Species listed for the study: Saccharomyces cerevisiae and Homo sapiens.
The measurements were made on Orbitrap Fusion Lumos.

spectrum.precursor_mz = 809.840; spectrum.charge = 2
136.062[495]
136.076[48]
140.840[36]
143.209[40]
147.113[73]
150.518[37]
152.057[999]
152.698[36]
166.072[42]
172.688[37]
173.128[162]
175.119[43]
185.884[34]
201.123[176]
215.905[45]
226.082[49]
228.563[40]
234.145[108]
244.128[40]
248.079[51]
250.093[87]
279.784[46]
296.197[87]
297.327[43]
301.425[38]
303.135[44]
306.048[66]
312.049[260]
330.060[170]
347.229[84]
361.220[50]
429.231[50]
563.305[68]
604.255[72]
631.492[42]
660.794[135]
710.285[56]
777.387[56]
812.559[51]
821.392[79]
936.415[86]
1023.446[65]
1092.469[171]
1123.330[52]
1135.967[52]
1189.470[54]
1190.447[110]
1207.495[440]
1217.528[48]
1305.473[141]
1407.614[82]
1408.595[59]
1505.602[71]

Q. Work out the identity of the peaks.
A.
ion	m/z
y1	147.11
y2	234.15
y3	347.23
y5	563.31
y7	821.39
y8	936.42
y9	1023.45
y10	1190.45
y11	1305.47
y13	1505.60
b2	201.12
b4	429.23
y10-H3PO4	1092.47
y11-H3PO4	1207.50
y11-H3PO4 2+	604.26
y12-H3PO4 2+	660.79
y13-H3PO4	1407.61
b3-H2O	296.20
a2	173.13
y13-H3PO4 isotope	1408.60

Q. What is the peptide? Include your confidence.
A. ISIDS(+79.97)SDEESELSK - 95% / ISIDSS(+79.97)DEESELSK - 5%

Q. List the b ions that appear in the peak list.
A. b2 and b4.